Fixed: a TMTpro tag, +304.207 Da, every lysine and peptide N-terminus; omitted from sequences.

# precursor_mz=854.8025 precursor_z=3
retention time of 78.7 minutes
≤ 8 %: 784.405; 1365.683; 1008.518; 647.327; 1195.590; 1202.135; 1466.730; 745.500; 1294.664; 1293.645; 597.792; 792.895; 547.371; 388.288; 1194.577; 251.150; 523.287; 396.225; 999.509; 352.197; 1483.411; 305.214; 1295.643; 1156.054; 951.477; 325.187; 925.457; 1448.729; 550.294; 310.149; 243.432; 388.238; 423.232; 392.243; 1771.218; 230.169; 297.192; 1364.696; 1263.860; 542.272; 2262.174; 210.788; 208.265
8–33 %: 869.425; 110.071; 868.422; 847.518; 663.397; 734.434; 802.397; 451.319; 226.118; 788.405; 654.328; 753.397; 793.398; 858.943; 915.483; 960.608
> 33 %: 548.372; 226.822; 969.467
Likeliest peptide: SMMVDTPQVATHLLADPK
Posterior probability: 99%
Formula: C100[13C]14H190N24[15N]4O33S2
Calculated mass: 2561.3843 Da
Precursor mass error: +0.5 ppm
Cleavages seen: 15 of 17
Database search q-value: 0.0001
From protein: Capsular polysaccharide synthesis enzyme Cap8M (capM, Q6MMD7)
Position in protein: 58-75
Observed mass: 2561.386 Da
Ions assigned: 110.071 -> immonium H | 226.118 -> internal-PQ | 251.150 -> internal-HL | 305.214 -> cleaved tag | 310.149 -> internal-ATH | 325.187 -> internal-PQV | 352.197 -> internal-THL | 392.243 -> b1 | 396.225 -> internal-PQVA | 423.232 -> internal-ATHL | 451.319 -> y1 | 523.287 -> b2 | 548.372 -> y2 | 654.328 -> b3 | 663.397 -> y3 | 734.434 -> y4 | 753.397 -> b4 | 792.895 -> b12-H2O(2+) | 793.398 -> b12-H2O(2+) M+1 | 847.518 -> y5 | 868.422 -> b5 | 869.425 -> b5 M+1 | 960.608 -> y6 | 969.467 -> b6 | 999.509 -> b16-NH3(2+) | 1194.577 -> b8 | 1195.590 -> b8 M+1 | 1293.645 -> b9 | 1364.696 -> b10

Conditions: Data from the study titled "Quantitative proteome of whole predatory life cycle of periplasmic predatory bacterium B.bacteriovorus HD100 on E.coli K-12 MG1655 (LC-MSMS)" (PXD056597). The specimen is from Bdellovibrio bacteriovorus HD100. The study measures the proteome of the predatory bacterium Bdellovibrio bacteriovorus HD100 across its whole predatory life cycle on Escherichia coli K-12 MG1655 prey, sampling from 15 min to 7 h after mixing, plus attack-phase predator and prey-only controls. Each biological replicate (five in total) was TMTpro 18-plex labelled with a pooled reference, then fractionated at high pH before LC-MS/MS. Experimental condition: strain: HD100 and K-12 MG1655; material: cell pellet; genotype: wild type; medium: Ca/HEPES buffer. enzyme=trypsin. Instrument of acquisition: Orbitrap Fusion Lumos.